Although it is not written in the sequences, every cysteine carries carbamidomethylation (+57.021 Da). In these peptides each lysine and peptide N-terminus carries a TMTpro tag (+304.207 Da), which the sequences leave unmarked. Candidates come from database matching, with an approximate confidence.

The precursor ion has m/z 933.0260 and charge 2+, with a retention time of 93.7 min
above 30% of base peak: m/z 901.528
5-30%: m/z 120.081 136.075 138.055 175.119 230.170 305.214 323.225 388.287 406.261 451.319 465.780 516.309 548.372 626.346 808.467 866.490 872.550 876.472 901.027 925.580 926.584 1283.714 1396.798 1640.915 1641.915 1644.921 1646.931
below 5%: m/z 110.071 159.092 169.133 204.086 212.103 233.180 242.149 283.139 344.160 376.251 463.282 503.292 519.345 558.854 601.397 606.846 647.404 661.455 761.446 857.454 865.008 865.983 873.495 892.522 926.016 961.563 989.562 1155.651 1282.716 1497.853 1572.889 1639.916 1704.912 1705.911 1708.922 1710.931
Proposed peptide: TIQNDIM[+15.9949]LLQLSR (prob. 0.90)
Mods: oxidation on M7
Mass error: -2.1 ppm
Bonds covered: 8 of 12
From protein: Cathepsin G (CTSG, P08311)
Location: 104-116
Species: Homo sapiens
Observed mass: 1864.037 Da
Residues whose order the peaks leave open: M7-L9, Q10-S12
Explained peaks:
175.12,y1
305.21,whole tag
406.26,b1
503.29,y4
519.35,b2
647.40,b3
761.45,b4
876.47,b5
901.03,parent-64^2
925.58,y8-64
926.58,y8-64 13C
961.56,a6
989.56,b6
1282.72,y11-64

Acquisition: Taxonomy: Homo sapiens. enzyme=trypsin. The fragmentation method was HCD, and the measurements were made on Orbitrap Exploris 480.